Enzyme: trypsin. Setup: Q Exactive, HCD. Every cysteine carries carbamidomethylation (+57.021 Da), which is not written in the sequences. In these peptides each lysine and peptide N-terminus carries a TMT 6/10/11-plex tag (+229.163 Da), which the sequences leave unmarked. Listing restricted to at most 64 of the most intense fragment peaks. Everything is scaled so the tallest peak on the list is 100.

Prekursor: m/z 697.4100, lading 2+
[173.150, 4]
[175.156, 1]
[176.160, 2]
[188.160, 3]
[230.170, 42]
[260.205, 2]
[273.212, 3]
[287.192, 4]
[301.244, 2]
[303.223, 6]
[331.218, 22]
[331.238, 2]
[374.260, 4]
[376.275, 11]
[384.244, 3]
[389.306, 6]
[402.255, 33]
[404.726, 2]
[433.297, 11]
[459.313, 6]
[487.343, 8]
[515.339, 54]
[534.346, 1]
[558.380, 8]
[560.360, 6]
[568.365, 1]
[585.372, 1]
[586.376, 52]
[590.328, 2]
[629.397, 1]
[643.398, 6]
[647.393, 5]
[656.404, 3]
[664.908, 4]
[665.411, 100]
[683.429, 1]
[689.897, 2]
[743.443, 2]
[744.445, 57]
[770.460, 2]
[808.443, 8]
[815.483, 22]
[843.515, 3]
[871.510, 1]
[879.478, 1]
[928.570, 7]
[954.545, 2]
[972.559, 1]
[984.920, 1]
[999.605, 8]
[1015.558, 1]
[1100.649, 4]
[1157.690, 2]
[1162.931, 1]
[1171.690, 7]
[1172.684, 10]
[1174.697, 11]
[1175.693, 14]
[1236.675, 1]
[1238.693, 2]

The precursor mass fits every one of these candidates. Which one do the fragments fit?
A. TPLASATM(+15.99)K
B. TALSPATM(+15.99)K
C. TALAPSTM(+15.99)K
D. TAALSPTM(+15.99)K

C.

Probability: 99%
Matched peaks:
| m/z | ion |
|---|---|
| 665.411 | p-CH4SO²⁺ |
| 744.445 | y(5)-CH4SO |
| 515.339 | b(3) |
| 586.376 | b(4) |
| 230.170 | whole tag |
| 402.255 | b(2) |
| 331.218 | b(1) |
| 815.483 | y(6)-CH4SO |
| 376.275 | y(1) |
| 808.443 | y(5) |
| 999.605 | y(8)-CH4SO |
| 558.380 | a(4) |
| 487.343 | a(3) |
| 928.570 | y(7)-CH4SO |
| 459.313 | y(2)-CH4SO |
| 303.223 | a(1) |
| 560.360 | y(3)-CH4SO |
| 647.393 | y(4)-CH4SO |
| 374.260 | a(2) |
| 384.244 | b(2)-H2O |
| 843.515 | a(7) |
| 954.545 | b(8)-CH4SO |
| 404.726 | y(5)²⁺ |
| 770.460 | b(6) |
| 683.429 | b(5) |
| 871.510 | b(7) |
| 879.478 | y(6) |
| 568.365 | b(4)-H2O |